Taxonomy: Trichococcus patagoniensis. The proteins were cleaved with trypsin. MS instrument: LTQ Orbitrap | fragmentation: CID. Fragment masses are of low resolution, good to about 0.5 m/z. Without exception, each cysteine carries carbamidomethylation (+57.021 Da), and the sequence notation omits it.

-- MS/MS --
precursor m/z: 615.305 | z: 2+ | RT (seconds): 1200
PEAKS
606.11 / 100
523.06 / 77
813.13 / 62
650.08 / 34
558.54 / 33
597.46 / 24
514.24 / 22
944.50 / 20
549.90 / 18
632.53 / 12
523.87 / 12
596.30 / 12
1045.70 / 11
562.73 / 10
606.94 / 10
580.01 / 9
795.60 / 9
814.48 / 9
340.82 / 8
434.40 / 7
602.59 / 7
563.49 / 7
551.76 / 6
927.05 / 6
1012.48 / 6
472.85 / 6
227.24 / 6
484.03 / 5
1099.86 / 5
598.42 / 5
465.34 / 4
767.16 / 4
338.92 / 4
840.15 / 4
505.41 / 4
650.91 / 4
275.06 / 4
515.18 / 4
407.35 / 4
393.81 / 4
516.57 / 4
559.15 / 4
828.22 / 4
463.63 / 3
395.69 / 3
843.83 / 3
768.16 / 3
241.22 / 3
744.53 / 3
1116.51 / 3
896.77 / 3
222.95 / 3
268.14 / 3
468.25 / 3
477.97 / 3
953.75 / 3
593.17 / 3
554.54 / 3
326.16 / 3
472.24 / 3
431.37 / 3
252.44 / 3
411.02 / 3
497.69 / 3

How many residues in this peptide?
10 amino acid residues.

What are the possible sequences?
LATMYSEMKR
Estimated probability: 0.99

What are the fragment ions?
268.14 b3-H2O | 514.24 y8-H2O++ | 523.06 y8++ | 549.90 y9-H2O++ | 558.54 y9++ | 580.01 b5 | 606.11 precursor-H2O++ | 650.08 y5 | 650.91 y5 isotope | 813.13 y6 | 944.50 y7 | 1116.51 y9

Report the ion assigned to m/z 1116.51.
m/z 1116.51 = y9; the last 9 residues (ATMYSEMKR), charge 1+.

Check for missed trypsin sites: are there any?
1 found, after K9.

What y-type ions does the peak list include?
y5, y6, y7, y8 and y9.